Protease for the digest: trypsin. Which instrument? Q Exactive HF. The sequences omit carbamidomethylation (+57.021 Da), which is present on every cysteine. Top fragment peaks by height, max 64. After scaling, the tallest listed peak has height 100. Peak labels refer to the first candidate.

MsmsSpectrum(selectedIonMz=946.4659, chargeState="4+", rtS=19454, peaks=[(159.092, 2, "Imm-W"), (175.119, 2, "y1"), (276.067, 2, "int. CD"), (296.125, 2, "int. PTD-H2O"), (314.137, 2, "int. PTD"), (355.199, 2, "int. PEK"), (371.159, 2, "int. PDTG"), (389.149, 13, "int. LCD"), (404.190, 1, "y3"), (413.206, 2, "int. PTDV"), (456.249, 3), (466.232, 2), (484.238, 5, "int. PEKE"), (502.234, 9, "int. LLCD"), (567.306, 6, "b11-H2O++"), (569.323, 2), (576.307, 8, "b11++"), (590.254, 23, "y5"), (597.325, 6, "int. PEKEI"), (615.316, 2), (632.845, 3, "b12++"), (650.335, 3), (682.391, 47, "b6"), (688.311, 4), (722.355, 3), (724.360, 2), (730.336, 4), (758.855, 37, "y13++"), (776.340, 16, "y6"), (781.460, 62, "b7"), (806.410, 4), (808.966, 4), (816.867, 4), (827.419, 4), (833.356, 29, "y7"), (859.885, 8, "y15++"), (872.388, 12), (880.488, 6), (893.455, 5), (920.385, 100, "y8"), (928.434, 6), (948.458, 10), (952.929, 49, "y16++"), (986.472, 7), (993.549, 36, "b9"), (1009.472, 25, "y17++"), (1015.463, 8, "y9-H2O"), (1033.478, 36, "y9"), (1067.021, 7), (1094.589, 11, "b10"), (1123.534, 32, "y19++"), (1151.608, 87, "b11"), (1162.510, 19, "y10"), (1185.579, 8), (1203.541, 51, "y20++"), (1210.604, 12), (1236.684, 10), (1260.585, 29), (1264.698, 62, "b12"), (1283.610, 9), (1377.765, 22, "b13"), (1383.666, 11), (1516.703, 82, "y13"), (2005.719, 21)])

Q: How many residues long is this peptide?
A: The peptide has 33 residues.

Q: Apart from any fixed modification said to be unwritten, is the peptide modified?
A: None.

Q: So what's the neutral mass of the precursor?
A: Neutral mass: 3781.834 Da; formula: (m/z − 1.00728) × 4.

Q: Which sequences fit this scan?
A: IVRPTDVPDTGLLCDLLWSDPEKEISGWGENDR
Reliability: 99%

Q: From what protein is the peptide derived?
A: Serine/threonine-protein phosphatase (BN1205_094780, A0A0F7V4F1, Toxoplasma gondii), residues 188 to 220.

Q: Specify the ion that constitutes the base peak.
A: m/z 920.385 is assigned as y8, that is, the last 8 residues (SGWGENDR), charge 1+.